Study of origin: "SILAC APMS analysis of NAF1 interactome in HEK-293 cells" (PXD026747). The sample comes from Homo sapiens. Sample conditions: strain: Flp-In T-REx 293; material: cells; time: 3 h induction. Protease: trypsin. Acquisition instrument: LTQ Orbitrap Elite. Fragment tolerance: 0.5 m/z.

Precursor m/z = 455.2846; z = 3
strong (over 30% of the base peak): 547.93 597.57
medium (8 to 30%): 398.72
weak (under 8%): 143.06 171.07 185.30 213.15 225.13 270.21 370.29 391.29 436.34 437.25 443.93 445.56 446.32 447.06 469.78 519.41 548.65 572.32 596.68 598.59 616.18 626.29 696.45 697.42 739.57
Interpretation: GIVGVENVAELK(+4)K(+4) (90%)
PTMs: a SILAC label on K12 and a SILAC label on K13
Calculated mass: 1362.8322 Da
Precursor error: -0.2 ppm
Explained intensity: 79%
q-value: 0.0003
Stretches of unproven order: G1-I2, V5-V8, A9-K13
Assigned peaks: a2 = 143.06, b2 = 171.07, b3 = 270.21, y11+++ = 398.72, y9++ = 519.41, y10++ = 547.93, y5 = 596.68, y11++ = 597.57